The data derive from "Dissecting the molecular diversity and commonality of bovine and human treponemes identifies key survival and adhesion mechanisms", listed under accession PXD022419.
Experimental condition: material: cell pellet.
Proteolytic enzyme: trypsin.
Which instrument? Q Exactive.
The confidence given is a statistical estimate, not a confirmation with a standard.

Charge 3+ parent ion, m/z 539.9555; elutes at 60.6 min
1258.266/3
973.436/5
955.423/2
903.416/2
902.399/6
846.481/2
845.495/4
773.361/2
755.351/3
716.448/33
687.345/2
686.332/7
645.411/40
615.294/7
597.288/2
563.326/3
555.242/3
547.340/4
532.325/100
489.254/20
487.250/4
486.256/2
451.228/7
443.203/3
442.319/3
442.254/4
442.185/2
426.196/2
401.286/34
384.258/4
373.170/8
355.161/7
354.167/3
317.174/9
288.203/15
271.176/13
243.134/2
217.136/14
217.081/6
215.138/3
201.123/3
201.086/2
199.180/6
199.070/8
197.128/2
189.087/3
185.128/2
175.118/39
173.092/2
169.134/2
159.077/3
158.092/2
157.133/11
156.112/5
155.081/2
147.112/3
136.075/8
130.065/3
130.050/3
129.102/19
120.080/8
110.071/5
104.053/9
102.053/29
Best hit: DKELEASEAIMLIR
Conf.: 98%
PTMs: none; Chemical formula: C69H120N18O24S; Calculated monoisotopic mass: 1616.8444 Da; Error: +0.2 ppm; Bond coverage: 11 of 13; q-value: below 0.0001; Source protein: Cysteine--tRNA ligase (cysS, A0AA87TGE6); Position in protein: 399-412; Residues the ladder does not order: D1-E3
Explained peaks:
y1 +R: 175.118
y2 +I: 288.203
y3 +L: 401.286
y4 +M: 532.325
y5 +I: 645.411
y6 +A: 716.448
y7 +E: 845.495
b3 +DKE: 373.170
b4 +L: 486.256
b5 +E: 615.294
b6 +A: 686.332
b7 +S: 773.361
b8 +E: 902.399
b9 +A: 973.436
y1-NH3: 158.092
y2-NH3: 271.176
y3-NH3: 384.258
b3-H2O: 355.161
b5-H2O: 597.288
b7-H2O: 755.351
b8-NH3^2+: 443.203
b9-H2O: 955.423
AI-CO internal: 157.133
AS internal: 159.077
EA-CO internal: 173.092
AI internal: 185.128
SE-CO internal: 189.087
SE-H2O internal: 199.070
EA internal: 201.086
EL-CO internal: 215.138
SE internal: 217.081
EL internal: 243.134
imm. E: 102.053
imm. M: 104.053